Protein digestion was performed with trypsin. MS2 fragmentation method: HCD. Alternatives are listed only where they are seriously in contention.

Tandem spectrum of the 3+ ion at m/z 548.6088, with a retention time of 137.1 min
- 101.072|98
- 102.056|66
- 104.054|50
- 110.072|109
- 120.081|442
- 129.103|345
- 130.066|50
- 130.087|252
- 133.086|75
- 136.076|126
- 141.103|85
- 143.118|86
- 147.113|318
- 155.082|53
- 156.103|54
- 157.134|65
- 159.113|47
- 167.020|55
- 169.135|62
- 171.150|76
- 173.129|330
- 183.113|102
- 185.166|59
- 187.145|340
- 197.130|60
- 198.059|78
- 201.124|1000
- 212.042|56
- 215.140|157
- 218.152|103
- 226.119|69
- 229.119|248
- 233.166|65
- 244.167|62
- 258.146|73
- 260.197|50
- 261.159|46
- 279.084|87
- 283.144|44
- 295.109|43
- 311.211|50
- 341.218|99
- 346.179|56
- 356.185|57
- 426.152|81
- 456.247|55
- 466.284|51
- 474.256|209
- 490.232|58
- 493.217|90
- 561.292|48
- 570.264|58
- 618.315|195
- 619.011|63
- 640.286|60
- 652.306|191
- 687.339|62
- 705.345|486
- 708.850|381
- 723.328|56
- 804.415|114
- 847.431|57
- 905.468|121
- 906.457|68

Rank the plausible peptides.
TLMM[Oxidation]FVTVSGSPTEK
P(correct): 90%
Could also be: TLM[Oxidation]MFVTVSGSPTEK - 10%
The doubt is over which residue is modified.

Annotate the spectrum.
int VT (201.12), y(7) (705.35), imm(F) (120.08), y(1)-H2O (129.10), a(2) (187.15), int VT-CO (173.13), y(1) (147.11), y(1)-NH3 (130.09), y(4)-NH3 2+ (229.12), y(4) (474.26), y(6) (618.32), b(2) (215.14), y(9) (905.47), y(8) (804.42), int VT-H2O (183.11), b(4) (493.22), int MM[Oxidation] (279.08), int MM[Oxidation]F (426.15), y(2)-H2O (258.15), imm(E) (102.06), y(7)-H2O (687.34), b(5) (640.29), b(2)-H2O (197.13), b(3) (346.18), y(4)-H2O (456.25), imm(M) (104.05), y(5) (561.29)

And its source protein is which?
LRP chaperone MESD (MESD, Q14696), residues 113 to 127.

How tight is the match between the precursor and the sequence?
Since the calculated m/z is 548.6055, the error works out to +6.0 ppm.